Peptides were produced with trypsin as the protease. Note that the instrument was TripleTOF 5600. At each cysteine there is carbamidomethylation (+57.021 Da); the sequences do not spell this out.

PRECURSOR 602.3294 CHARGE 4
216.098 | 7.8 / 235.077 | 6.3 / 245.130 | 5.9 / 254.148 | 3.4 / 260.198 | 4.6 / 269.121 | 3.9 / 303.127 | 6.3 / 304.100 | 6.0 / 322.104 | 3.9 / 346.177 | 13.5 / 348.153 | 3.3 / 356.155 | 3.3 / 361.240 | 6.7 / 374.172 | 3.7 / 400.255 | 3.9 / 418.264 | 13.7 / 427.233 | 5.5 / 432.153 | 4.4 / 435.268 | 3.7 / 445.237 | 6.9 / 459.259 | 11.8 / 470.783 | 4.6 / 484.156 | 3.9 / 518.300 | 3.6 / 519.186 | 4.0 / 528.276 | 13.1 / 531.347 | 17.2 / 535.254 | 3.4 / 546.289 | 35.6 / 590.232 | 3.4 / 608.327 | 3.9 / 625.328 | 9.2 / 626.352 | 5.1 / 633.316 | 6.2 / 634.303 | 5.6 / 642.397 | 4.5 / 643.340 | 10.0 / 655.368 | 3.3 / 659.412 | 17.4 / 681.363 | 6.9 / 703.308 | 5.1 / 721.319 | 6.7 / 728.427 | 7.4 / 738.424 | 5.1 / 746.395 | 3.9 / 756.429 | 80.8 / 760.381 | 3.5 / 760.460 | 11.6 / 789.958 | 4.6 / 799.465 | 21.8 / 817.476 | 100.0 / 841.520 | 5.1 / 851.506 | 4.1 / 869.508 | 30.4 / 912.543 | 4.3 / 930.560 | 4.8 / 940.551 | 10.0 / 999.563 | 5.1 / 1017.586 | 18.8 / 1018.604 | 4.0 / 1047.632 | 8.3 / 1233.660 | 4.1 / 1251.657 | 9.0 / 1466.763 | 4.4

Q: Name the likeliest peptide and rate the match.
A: TPFISPLLASQSM[+15.9949]SIGTQIGTLK
Reliability: almost certain, 99%
Alternative assignments: none in contention

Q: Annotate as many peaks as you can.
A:
216.098,SQ internal
245.130,PF internal
260.198,y2
303.127,SQS internal
322.104,SM[+15.9949]S internal
346.177,b3
361.240,y3
400.255,y4-H2O
418.264,y4
459.259,b4
518.300,a5
528.276,b5-H2O
531.347,y5
546.289,b5
625.328,b6-H2O
643.340,b6
659.412,y6
681.363,y13-H2O^2
728.427,a7
738.424,b7-H2O
756.429,b7
760.381,y15-H2O^2
760.460,y7
799.465,y8-H2O
817.476,y8
841.520,a8
851.506,b8-H2O
869.508,b8
912.543,y9-H2O
930.560,y9
940.551,b9
999.563,y10-H2O
1017.586,y10
1233.660,y12-H2O
1251.657,y12
1466.763,y14

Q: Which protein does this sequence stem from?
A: Acrosin-binding protein (ACRBP, Q29016), residues 398 to 420 (shared; other genes: 1).

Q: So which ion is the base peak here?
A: Ion: y8. m/z: 817.476. Corresponds to the last 8 residues (GTQIGTLK), charge 1+.

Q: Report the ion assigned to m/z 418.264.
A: The peak at m/z 418.264 comes from y4, that is, the last 4 residues (GTLK), charge 1+.